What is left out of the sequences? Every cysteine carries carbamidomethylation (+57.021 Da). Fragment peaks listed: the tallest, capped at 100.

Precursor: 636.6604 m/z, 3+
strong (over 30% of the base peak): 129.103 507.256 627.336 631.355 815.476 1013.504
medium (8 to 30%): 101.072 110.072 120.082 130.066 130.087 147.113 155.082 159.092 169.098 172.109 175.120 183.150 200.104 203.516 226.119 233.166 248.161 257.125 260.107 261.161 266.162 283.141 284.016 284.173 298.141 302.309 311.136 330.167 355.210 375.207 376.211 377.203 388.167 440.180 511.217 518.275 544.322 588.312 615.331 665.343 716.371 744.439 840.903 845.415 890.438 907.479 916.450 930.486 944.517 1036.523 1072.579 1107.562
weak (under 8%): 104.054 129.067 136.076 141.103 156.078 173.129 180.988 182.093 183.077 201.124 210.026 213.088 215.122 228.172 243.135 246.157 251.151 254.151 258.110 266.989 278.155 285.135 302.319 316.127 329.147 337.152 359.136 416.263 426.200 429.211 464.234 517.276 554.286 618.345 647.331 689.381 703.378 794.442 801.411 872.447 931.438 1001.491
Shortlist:
1) KVMQQWAENKFYAHK, near certain, 99%
Calculated monoisotopic mass: 1906.9512 Da
Error: +4.3 ppm
Matched intensity: 32%
Protein match: NLR family pyrin domain containing 8 (NLRP8, E1BL33)
Organism: Bos taurus
Observed mass: 1906.959 Da
Peaks accounted for: 101.072 is imm(Q) | 104.054 is imm(M) | 110.072 is imm(H) | 120.082 is imm(F) | 129.103 is y1-H2O | 130.087 is y1-NH3 | 136.076 is imm(Y) | 147.113 is y1 | 159.092 is imm(W) | 228.172 is b2 | 266.162 is y2-H2O | 284.173 is y2 | 355.210 is y3 | 388.167 is internal MQQ | 518.275 is y4 | 554.286 is y9 2+ | 615.331 is b5 | 647.331 is y10 2+ | 665.343 is y5 | 801.411 is b6 | 840.903 is y13 2+ | 872.447 is b7 | 890.438 is y14 2+ | 907.479 is y7 | 1001.491 is b8 | 1036.523 is y8 | 1107.562 is y9

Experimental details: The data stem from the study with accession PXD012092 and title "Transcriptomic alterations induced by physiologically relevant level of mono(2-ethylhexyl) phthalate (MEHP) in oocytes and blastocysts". Sample source (organism): Bos taurus. Experimental condition: material: in vitro matured oocytes (pool of 200). Enzymatic digestion was performed using trypsin. Recorded on Q Exactive.